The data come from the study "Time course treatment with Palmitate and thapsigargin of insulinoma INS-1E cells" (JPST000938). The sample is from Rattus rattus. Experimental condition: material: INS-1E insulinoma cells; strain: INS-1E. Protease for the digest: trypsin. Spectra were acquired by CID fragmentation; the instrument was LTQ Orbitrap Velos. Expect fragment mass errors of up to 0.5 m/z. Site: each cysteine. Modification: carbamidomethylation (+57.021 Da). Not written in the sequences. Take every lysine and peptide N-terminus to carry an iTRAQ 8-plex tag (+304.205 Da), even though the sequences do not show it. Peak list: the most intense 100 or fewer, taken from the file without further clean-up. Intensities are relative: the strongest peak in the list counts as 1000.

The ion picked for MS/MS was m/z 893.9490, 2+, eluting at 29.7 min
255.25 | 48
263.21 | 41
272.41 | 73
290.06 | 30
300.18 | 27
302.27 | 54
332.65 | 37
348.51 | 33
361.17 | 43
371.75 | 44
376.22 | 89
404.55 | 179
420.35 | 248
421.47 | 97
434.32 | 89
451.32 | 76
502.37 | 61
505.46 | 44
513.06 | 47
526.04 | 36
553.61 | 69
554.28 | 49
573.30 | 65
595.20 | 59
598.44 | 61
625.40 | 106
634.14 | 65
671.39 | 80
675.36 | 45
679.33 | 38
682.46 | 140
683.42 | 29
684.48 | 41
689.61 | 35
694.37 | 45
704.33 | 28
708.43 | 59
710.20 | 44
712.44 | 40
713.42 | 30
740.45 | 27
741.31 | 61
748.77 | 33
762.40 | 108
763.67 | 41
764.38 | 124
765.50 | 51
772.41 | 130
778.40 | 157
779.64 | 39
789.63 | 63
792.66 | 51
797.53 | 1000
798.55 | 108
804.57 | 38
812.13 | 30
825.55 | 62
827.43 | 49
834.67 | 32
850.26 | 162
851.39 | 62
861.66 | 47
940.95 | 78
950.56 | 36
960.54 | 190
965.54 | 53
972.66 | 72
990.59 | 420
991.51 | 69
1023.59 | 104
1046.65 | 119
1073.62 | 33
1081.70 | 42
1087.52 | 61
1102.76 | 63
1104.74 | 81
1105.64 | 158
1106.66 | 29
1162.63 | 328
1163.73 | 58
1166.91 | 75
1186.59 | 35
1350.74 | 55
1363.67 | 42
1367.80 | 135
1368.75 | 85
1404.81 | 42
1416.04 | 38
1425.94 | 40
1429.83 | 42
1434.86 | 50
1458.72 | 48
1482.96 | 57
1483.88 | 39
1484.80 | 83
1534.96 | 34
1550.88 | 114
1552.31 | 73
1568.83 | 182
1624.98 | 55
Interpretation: DYVDYSDSSK (prob. 0.99)
PTMs: only the fixed ones
Formula: C64[13C]14H119N17[15N]2O28
Error: -2.7 ppm
Matched intensity: 44%
Backbone bonds with an ion: 7 of 9
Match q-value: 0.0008
Residues the ladder does not order: Y2-V3
Ions assigned: b1 at 420.35; b1 M+1 at 421.47; y1-NH3 at 434.32; y1 at 451.32; y3 at 625.40; b3 at 682.46; b3 M+1 at 683.42; y9²⁺ at 684.48; y4 at 740.45; b4 at 797.53; b4 M+1 at 798.55; b5 at 960.54; y6-H2O at 972.66; y6 at 990.59; y6 M+1 at 991.51; y7-H2O at 1087.52; y7 at 1105.64; y7 M+1 at 1106.66; b7 at 1162.63; b7 M+1 at 1163.73; y8-H2O at 1186.59; y9-NH3 at 1350.74; y9 at 1367.80; y9 M+1 at 1368.75